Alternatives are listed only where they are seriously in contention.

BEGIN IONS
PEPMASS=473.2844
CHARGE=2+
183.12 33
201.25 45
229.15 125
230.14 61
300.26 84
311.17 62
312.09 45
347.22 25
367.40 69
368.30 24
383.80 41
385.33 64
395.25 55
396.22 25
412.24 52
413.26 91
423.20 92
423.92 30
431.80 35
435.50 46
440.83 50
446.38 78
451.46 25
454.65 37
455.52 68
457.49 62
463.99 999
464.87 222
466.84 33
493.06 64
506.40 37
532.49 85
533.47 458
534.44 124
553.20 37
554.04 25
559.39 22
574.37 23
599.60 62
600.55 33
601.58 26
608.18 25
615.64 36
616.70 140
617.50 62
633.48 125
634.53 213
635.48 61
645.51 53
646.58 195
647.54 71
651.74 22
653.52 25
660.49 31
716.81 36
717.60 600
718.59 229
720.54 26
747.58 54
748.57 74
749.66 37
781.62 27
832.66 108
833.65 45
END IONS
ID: LDALSVTVK - 99%
Modified residues: none
Formula: C42H76N10O14
Calculated monoisotopic mass: 944.5542 Da
Error: -0.0 ppm
Matched intensity: 57%
Backbone bonds with an ion: 5 of 8
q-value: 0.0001
Fragment annotation: 446.38 = y(4); 533.47 = y(5); 646.58 = y(6); 717.60 = y(7); 832.66 = y(8); 229.15 = b(2); 300.26 = b(3); 413.26 = b(4); 395.25 = b(4)-H2O; 781.62 = b(8)-H2O; 201.25 = a(2); 385.33 = a(4); 463.99 = prec-H2O++; 534.44 = y(5) isotope; 647.54 = y(6) isotope; 718.59 = y(7) isotope; 833.65 = y(8) isotope

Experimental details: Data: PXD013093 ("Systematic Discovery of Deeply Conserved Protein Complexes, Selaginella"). Species: Selaginella moellendorffii. Sample conditions: run type: fraction series; material: green tissue; extract: native protein extract, size exclusion chromatography; fraction: SEC fraction 26. The proteins were cleaved with trypsin. Measurements were performed with Orbitrap Fusion Lumos as the instrument. The fragment scans are low resolution (about ±0.5 m/z).